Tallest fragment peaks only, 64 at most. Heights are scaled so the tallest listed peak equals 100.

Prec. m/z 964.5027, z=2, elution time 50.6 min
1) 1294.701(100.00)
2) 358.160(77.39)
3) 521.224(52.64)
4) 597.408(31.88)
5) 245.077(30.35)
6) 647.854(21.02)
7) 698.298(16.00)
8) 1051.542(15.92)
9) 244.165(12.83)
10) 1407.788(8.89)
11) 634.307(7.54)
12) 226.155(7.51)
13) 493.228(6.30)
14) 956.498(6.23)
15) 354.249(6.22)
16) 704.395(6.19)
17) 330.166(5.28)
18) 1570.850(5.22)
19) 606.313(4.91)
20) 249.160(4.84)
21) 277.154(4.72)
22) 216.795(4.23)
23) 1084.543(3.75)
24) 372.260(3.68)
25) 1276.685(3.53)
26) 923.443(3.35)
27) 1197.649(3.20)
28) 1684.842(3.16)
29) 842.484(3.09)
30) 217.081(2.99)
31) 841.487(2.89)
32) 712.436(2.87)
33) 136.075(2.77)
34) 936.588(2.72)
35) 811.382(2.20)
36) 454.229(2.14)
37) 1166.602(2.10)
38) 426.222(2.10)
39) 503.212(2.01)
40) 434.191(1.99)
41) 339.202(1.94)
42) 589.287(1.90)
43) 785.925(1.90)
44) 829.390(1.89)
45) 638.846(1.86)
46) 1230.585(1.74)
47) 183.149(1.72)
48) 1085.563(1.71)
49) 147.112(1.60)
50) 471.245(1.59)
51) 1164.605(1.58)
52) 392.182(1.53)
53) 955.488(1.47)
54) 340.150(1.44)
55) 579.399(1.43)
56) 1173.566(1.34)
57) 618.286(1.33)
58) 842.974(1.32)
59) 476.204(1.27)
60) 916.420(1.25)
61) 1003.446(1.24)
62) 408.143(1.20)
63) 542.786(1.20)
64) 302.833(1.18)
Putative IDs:
- DEIYIPLQDEDPKKPK, 0.99
Modifications: none; Formula: C87H138N20O29; Calculated mass: 1926.9939 Da; Precursor error: -1.6 ppm; Bonds covered: 12 of 15; Stretches of unproven order: D1-E2, D9-E10, P12-K13
Peaks accounted for:
1294.701	y_11
358.160	b_3
521.224	b_4
597.408	y_5
245.077	b_2
647.854	y_11²⁺
698.298	int. PLQDED
244.165	y_2
1407.788	y_12
634.307	b_5
226.155	y_2-H2O
493.228	a_4
956.498	y_8
354.249	y_3-H2O
704.395	y_12²⁺
330.166	a_3
1570.850	y_13
606.313	a_5
249.160	int. IY-CO
277.154	int. IY
372.260	y_3
1276.685	y_11-H2O
1197.649	y_10
1684.842	b_14
217.081	a_2
712.436	y_6
136.075	imm(Y)
454.229	int. PLQD
503.212	b_4-H2O
339.202	int. PLQ
785.925	y_13²⁺
638.846	y_11-H2O²⁺
147.112	y_1
340.150	b_3-H2O
542.786	y_9²⁺

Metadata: Sample species: Mus musculus. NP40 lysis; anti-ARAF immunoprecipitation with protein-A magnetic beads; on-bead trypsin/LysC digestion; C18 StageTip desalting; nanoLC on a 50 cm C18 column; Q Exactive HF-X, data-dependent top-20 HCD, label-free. Sample details: strain: NRAS-mutated mouse melanoma cells; material: cultured melanoma cells; medium: HAM F-12 with 10% fetal bovine serum; extract: anti-ARAF immunoprecipitation, on-bead tryptic digest. The proteins had been digested by trypsin. Fragmentation was carried out by HCD, with Q Exactive HF-X as the instrument.